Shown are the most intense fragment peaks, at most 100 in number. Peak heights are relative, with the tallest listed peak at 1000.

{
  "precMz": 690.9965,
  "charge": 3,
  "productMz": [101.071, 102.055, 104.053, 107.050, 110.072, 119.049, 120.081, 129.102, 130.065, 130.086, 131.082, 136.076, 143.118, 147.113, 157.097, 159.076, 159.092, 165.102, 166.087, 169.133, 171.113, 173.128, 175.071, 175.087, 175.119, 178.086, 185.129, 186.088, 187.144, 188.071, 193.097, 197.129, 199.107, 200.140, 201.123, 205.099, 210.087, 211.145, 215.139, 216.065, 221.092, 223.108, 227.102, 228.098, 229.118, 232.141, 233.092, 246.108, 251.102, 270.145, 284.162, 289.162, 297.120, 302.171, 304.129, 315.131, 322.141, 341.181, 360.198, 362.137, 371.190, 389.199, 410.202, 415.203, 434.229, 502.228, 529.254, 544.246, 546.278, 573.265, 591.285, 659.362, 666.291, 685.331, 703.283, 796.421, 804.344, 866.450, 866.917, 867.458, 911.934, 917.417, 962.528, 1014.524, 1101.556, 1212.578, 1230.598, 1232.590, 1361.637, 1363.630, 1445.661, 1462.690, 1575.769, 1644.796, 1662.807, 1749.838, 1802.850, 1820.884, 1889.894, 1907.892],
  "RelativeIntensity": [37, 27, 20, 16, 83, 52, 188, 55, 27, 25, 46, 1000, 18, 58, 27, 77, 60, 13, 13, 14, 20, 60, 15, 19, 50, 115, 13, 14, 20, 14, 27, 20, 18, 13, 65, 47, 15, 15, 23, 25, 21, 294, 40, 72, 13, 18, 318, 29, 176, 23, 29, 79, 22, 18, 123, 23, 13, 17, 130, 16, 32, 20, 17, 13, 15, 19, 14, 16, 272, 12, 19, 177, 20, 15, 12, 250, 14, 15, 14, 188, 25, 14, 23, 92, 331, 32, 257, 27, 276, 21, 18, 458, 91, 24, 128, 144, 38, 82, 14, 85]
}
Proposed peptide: YSASSLTMESFAHLWAGGR
Reliability: 99%
Molecular formula: C92H135N25O28S; Calculated mass: 2069.9629 Da; Precursor mass error: +2.3 ppm; Intensity explained: 84%; From protein: Heterogeneous nuclear ribonucleoprotein U (hnrnpub, Q5RHQ7); Location: 223-241; Order not shown by the fragments: none
Peak identities:
102.055  imm E
104.053  imm M
110.072  imm H
120.081  imm F
131.082  SA-CO internal
136.076  imm Y
159.076  SA internal
159.092  imm W
173.128  SL-CO internal
175.071  SS internal
175.119  y1
186.088  AGG internal
187.144  LT-CO internal
197.129  LT-H2O internal
201.123  SL internal
215.139  LT internal
223.108  a2
228.098  SAS-H2O internal
232.141  y2
233.092  b2-H2O
246.108  SAS internal
251.102  b2
284.162  SLT-H2O internal
289.162  y3
302.171  SLT internal
304.129  b3-H2O
322.141  b3
360.198  y4
362.137  TME internal
434.229  y8^2+
529.254  y5-NH3
546.278  y5
659.362  y6
796.421  y7
866.917  y16-NH3^2+
867.458  y8
1014.524  y9
1101.556  y10
1212.578  y11-H2O
1230.598  y11
1361.637  y12
1445.661  y13-NH3
1462.690  y13
1575.769  y14
1644.796  y15-H2O
1662.807  y15
1749.838  y16
1802.850  y17-H2O
1820.884  y17
1889.894  y18-H2O
1907.892  y18

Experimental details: The origin of the sample is Danio rerio. The sample: material: larval heads. Cleavage enzyme: trypsin. Data acquired on Q Exactive. Fragment m/z values are singly charged equivalents where a charge could be assigned, and as recorded otherwise.